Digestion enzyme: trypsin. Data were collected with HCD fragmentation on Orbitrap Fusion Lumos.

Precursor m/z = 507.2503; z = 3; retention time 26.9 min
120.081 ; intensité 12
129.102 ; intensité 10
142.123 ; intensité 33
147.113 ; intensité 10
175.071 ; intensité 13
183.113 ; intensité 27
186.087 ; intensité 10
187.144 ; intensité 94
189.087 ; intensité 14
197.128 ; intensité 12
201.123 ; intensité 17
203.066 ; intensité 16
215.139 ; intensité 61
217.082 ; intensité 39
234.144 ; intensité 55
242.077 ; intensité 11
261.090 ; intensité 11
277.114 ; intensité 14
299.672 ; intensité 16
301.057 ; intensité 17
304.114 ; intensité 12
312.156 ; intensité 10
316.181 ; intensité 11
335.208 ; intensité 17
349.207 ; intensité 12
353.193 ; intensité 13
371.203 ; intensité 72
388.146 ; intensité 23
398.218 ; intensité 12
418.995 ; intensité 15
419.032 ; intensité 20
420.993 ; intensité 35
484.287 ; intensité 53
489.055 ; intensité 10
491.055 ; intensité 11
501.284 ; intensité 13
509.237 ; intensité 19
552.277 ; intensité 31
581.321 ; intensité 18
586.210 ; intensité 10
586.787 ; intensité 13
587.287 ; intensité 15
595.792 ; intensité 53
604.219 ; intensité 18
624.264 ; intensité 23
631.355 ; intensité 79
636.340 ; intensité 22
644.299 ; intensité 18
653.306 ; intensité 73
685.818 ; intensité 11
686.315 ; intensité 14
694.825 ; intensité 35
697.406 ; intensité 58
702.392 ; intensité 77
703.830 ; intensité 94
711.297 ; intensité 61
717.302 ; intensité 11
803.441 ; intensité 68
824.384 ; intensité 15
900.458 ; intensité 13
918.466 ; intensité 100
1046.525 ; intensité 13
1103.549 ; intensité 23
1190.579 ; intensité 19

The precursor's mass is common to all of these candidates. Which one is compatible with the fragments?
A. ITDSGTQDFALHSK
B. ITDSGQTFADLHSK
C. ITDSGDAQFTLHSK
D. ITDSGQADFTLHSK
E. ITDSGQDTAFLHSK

E, peptide ITDSGQDTAFLHSK. For the b and y ions, the match counts are 13 for A, 13 for B, 12 for C, 13 for D and 18 for E.

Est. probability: 0.99
Annotated peaks: 147.113 (y1), 234.144 (y2), 371.203 (y3), 484.287 (y4), 631.355 (y5), 316.181 (y5++), 702.392 (y6), 803.441 (y7), 918.466 (y8), 1046.525 (y9), 1103.549 (y10), 552.277 (y10++), 1190.579 (y11), 595.792 (y11++), 653.306 (y12++), 703.830 (y13++), 215.139 (b2), 717.302 (b7), 129.102 (y1-H2O), 353.193 (y3-H2O), 900.458 (y8-H2O), 586.787 (y11-H2O++), 644.299 (y12-H2O++), 694.825 (y13-H2O++), 197.128 (b2-H2O), 312.156 (b3-H2O), 187.144 (a2), 175.071 (int(DS-CO)), 186.087 (int(GQ)), 189.087 (int(TD-CO)), 203.066 (int(DS)), 217.082 (int(TD)), 304.114 (int(TDS)), 388.146 (int(DSGQ)), 398.218 (int(FLH)), 120.081 (imm. F), 587.287 (y11-H2O++ 13C)